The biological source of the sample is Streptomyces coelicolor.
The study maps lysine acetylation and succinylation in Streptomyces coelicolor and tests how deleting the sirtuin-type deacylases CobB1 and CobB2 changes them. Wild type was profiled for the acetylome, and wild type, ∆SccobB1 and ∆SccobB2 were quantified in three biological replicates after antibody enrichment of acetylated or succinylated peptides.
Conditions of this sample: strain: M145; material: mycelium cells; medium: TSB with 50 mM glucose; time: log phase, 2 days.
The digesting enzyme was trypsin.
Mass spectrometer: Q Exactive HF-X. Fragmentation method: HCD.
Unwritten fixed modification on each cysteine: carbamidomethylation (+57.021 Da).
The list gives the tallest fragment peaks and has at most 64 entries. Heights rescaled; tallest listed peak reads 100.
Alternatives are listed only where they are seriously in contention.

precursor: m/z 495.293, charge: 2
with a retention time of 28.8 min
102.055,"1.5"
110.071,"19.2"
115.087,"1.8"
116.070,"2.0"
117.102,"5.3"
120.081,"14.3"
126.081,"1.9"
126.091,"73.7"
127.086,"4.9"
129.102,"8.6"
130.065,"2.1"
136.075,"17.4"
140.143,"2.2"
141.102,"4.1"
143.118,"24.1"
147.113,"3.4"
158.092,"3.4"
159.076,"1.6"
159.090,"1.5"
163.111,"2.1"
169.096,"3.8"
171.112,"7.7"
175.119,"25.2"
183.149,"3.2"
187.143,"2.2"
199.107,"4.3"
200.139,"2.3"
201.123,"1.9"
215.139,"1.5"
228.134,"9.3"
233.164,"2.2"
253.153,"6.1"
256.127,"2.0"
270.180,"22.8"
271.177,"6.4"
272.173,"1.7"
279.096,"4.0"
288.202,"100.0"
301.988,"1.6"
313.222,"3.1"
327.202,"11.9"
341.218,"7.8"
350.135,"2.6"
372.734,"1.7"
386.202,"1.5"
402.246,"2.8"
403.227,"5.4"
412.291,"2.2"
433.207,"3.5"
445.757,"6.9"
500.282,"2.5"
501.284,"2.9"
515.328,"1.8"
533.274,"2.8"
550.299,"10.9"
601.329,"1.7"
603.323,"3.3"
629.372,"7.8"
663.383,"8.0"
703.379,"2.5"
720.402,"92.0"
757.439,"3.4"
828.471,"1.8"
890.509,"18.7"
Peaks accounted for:
175.12 y1 +R
288.20 y2 +I
403.23 y3 +D
550.30 y4 +F
663.38 y5 +I
720.40 y6 +G
890.51 y7 +K(ac)
445.76 y7++
270.18 b2 +VK(ac)
327.20 b3 +G
158.09 y1-NH3
271.18 y2-NH3
386.20 y3-NH3
533.27 y4-NH3
703.38 y6-NH3
253.15 b2-NH3
171.11 internal GI
200.14 internal K(ac)G-CO
228.13 internal K(ac)G
341.22 internal K(ac)GI
433.21 internal GIFD
120.08 immonium F
126.09 immonium K(ac)-NH3
143.12 immonium K(ac)
Proposed peptides:
1. VK(ac)GIFDIR | confident
Modified residues: acetylation on K2
Elemental formula: C46H76N12O12
Share of listed intensity explained: 76%
Bond coverage: 7 of 7
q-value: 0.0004
Source protein: UspA domain-containing protein (SCO0937, Q9RCX3)
Position in protein: 88-95
Observed mass: 988.571 Da